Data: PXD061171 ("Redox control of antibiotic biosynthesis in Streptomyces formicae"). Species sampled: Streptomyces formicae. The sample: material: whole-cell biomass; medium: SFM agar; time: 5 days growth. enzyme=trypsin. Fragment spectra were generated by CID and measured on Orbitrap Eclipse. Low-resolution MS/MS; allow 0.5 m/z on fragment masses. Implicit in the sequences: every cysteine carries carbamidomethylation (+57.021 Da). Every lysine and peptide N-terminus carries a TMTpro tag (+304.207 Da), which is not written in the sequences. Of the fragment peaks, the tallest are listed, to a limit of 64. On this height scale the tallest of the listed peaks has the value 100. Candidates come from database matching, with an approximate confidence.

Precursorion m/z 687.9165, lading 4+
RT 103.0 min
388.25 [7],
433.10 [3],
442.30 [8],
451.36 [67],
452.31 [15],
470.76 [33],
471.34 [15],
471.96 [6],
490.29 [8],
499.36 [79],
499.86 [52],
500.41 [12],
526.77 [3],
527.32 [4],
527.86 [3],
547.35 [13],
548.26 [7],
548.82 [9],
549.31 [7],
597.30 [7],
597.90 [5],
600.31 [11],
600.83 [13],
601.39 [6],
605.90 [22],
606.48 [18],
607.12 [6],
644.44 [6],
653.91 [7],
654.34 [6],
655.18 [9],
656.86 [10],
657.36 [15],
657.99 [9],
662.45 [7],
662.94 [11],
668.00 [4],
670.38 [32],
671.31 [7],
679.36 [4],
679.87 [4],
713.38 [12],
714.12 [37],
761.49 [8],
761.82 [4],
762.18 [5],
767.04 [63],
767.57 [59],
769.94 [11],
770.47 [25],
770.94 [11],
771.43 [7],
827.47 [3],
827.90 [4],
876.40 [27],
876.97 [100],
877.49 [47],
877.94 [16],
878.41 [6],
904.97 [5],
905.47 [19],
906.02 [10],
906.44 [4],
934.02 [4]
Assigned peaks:
ion	m/z
y1	451.36
y2^2+	442.30
y4^2+	499.36
y6^2+	605.90
y11^2+	906.02
b3	606.48
b8^2+	600.31
b9^2+	657.36
b10^2+	713.38
b11^2+	769.94
b13^2+	876.97
y1 13C	452.31
Candidate: VTTAM[Oxidation]DLFLLLNVGGKK
Match confidence: 0.99
Could also be: none
Modifications: oxidation on M5 | Chemical formula: C107[13C]21H217N23[15N]6O33S | Precursor error: -2.6 ppm | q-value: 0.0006 | Source protein: O-methyltransferase (KY5_6672c, A0A291QIR9) | Location: 291-307 | Organism: Streptomyces formicae | Observed mass: 2747.637 Da